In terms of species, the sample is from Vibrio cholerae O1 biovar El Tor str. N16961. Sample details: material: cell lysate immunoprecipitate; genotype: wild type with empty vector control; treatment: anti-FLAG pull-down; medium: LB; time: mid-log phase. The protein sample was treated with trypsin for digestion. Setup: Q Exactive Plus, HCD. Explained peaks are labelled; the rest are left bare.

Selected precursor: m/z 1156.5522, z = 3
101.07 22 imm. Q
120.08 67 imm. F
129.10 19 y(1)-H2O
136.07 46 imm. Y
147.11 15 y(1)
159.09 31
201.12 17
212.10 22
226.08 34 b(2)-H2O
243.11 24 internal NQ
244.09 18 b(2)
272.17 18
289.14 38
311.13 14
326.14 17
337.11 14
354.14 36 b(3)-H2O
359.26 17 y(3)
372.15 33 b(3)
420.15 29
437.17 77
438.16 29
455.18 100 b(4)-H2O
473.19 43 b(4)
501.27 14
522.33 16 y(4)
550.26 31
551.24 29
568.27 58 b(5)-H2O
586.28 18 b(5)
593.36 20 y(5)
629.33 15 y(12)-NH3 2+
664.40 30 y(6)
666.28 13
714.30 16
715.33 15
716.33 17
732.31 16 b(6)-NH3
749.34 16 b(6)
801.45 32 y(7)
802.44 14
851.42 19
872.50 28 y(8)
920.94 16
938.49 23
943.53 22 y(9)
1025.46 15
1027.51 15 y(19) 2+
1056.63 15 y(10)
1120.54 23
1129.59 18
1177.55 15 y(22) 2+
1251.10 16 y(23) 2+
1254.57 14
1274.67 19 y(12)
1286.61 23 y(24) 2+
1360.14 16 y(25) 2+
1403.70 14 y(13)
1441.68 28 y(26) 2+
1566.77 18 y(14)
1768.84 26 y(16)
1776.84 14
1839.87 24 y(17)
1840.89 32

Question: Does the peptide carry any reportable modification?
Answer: Yes. To be listed: oxidation on M21.

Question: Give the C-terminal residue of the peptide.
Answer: Lysine [K].

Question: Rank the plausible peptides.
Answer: ENQTIYFAFDNATIASDYEAM(ox)LAAHAAYLVK
P(correct): 99%

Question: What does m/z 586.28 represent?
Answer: You are looking at b(5) at m/z 586.28, which corresponds to the first 5 residues (ENQTI), charge 1+.

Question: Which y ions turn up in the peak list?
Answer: y1, y3, y4, y5, y6, y7, y8, y9, y10, y12, y13, y14, y16, y17, y19, y22, y23, y24, y25 and y26.

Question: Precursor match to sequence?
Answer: We calculate m/z 1156.5537, so the error is -1.3 ppm.